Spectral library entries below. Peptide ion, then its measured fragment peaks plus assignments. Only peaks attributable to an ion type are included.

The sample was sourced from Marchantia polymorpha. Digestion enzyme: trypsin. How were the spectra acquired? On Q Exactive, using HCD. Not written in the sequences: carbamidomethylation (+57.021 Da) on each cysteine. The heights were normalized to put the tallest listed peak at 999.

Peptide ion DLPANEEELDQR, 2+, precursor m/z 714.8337
-----
102.056 ... 183 <imm(E)>
141.103 ... 208 <internal PA-CO>
169.098 ... 270 <internal PA>
175.120 ... 180 <y1>
201.123 ... 621 <a2>
303.179 ... 680 <y2>
531.289 ... 124 <y4>
591.768 ... 126 <y10-H2O++>
592.265 ... 170 <y10-NH3++>
600.780 ... 999 <y10++>
660.326 ... 218 <y5>
789.368 ... 136 <y6>
918.407 ... 129 <y7>
1032.448 ... 328 <y8>
1103.483 ... 241 <y9>
1200.529 ... 206 <y10>
1201.537 ... 214 <y10 13C>
-----
Match confidence: 0.99

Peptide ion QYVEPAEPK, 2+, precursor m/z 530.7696
-----
101.071 ... 102 <a1>
129.103 ... 190 <y1-H2O>
136.076 ... 286 <imm(Y)>
226.155 ... 174 <y2-H2O>
244.166 ... 999 <y2>
264.135 ... 238 <a2>
274.119 ... 163 <b2-H2O>
298.141 ... 197 <internal EPA>
355.198 ... 149 <y3-H2O>
374.171 ... 123 <b3-NH3>
502.231 ... 190 <b4-H2O>
521.765 ... 344 <p-H2O++>
541.300 ... 691 <y5>
652.331 ... 115 <y6-H2O>
670.337 ... 191 <y6>
769.414 ... 157 <y7>
799.366 ... 185 <b7-H2O>
-----
Match confidence: 0.99

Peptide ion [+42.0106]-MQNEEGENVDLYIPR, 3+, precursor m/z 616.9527
-----
101.072 ... 391 <imm(Q)>
102.055 ... 156 <imm(E)>
104.053 ... 239 <imm(M)>
136.076 ... 338 <imm(Y)>
146.064 ... 472 <a1>
169.061 ... 74 <internal EG-H2O>
174.059 ... 444 <b1>
175.119 ... 185 <y1>
187.072 ... 103 <internal EG>
201.124 ... 156 <internal DL-CO>
226.083 ... 153 <internal NE-H2O>
229.120 ... 69 <internal DL>
243.109 ... 138 <internal QN>
244.092 ... 200 <internal NE>
255.145 ... 205 <y2-NH3>
272.172 ... 643 <y2>
301.115 ... 69 <internal GEN>
302.118 ... 180 <b2>
355.125 ... 125 <internal NEE-H2O>
372.150 ... 92 <internal QNE>
373.136 ... 77 <internal NEE>
385.256 ... 456 <y3>
416.161 ... 80 <b3>
545.203 ... 181 <b4>
548.320 ... 803 <y4>
661.404 ... 490 <y5>
674.245 ... 78 <b5>
776.432 ... 999 <y6>
875.501 ... 97 <y7>
989.540 ... 72 <y8>
-----
Match confidence: 0.99

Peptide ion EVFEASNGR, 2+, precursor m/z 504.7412
-----
102.056 ... 89 <a1>
112.087 ... 16 <imm(R-NH3)>
120.081 ... 999 <imm(F)>
158.092 ... 22 <y1-NH3>
175.120 ... 43 <y1>
201.124 ... 767 <a2>
211.108 ... 103 <b2-H2O>
229.119 ... 226 <b2>
232.141 ... 48 <y2>
249.124 ... 210 <internal FE-CO>
277.119 ... 311 <internal FE>
329.157 ... 26 <y3-NH3>
346.185 ... 59 <y3>
348.155 ... 44 <internal FEA>
358.177 ... 73 <b3-H2O>
381.681 ... 25 <y7-H2O++>
390.687 ... 41 <y7++>
416.191 ... 26 <y4-NH3>
433.217 ... 303 <y4>
486.247 ... 21 <y5-H2O>
615.288 ... 92 <y6-H2O>
633.297 ... 390 <y6>
762.360 ... 20 <y7-H2O>
780.366 ... 496 <y7>
-----
Match confidence: 0.99

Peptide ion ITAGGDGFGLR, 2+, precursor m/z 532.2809
-----
120.081 ... 540 <imm(F)>
175.120 ... 181 <y1>
187.145 ... 678 <a2>
197.130 ... 231 <b2-H2O>
215.140 ... 377 <b2>
549.317 ... 210 <y5>
778.387 ... 437 <y8>
849.426 ... 999 <y9>
950.465 ... 270 <y10>
-----
Match confidence: 0.99

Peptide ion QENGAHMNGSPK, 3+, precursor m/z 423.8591
-----
101.072 ... 203 <a1>
102.056 ... 152 <imm(E)>
104.054 ... 351 <imm(M)>
110.072 ... 999 <imm(H)>
129.103 ... 574 <y1-H2O>
130.087 ... 198 <y1-NH3>
147.114 ... 471 <y1>
226.156 ... 319 <y2-H2O>
240.100 ... 130 <b2-H2O>
241.084 ... 354 <b2-NH3>
244.167 ... 872 <y2>
310.136 ... 270 <b6-H2O++>
370.209 ... 131 <y4-H2O>
376.682 ... 136 <y7-H2O++>
385.685 ... 418 <y7++>
417.860 ... 426 <p-H2O+++>
432.677 ... 170 <b8-H2O++>
449.718 ... 303 <y9++>
482.202 ... 296 <b5-H2O>
498.224 ... 387 <y10-NH3++>
502.265 ... 326 <y5>
504.699 ... 181 <b10-H2O++>
506.736 ... 178 <y10++>
562.253 ... 204 <y11-H2O++>
619.256 ... 204 <b6-H2O>
633.306 ... 522 <y6>
-----
Match confidence: 0.99